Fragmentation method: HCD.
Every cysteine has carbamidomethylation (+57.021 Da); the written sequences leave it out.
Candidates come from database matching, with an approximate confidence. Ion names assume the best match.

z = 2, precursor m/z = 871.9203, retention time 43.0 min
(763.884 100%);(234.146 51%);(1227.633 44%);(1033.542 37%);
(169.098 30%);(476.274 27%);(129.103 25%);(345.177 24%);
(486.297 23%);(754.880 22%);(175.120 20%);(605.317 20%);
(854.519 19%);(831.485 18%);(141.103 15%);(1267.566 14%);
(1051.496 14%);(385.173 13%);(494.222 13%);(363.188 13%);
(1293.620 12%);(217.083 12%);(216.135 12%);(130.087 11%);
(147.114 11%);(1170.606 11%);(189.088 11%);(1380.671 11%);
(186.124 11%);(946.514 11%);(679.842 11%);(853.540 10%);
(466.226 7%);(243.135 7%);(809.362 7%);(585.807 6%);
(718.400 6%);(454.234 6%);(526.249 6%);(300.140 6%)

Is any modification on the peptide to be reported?
No, nothing to report.

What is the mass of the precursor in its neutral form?
1741.826 Da, i.e. (m/z − 1.00728) × 2.

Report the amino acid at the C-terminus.
Lysine (K)

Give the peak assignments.
147.114 -> y1 +K, 234.146 -> y2 +S, 363.188 -> y3 +E, 476.274 -> y4 +L, 605.317 -> y5 +E, 718.400 -> y6 +L, 831.485 -> y7 +L, 946.514 -> y8 +D, 1033.542 -> y9 +S, 1170.606 -> y10 +H, 585.807 -> y10++, 1227.633 -> y11 +G, 679.842 -> y12++ +M, 763.884 -> y14++ +PA, 217.083 -> b2 +SE, 385.173 -> b4 +PA, 1267.566 -> b12, 129.103 -> y1-H2O, 130.087 -> y1-NH3, 216.135 -> y2-H2O, 345.177 -> y3-H2O, 754.880 -> y14-H2O++, 189.088 -> a2, 141.103 -> int(PA-CO), 169.098 -> int(PA), 243.135 -> int(LE), 300.140 -> int(PAM), 494.222 -> int(PAMGH)

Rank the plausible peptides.
SEPAMGHSDLLELESK
Posterior probability: 99%
Lower-ranked matches: none found

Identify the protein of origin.
Intraflagellar transport protein 81 homolog (IFT81, Q8WYA0), residues 300 to 315.

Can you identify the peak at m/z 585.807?
The annotation at m/z 585.807 is y10++, which stands for the last 10 residues (HSDLLELESK), charge 2+.

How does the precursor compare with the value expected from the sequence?
By calculation the m/z is 871.9169, which means an error of +3.9 ppm.

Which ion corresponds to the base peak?
m/z 763.884 represents y14++, namely the last 14 residues (PAMGHSDLLELESK), charge 2+.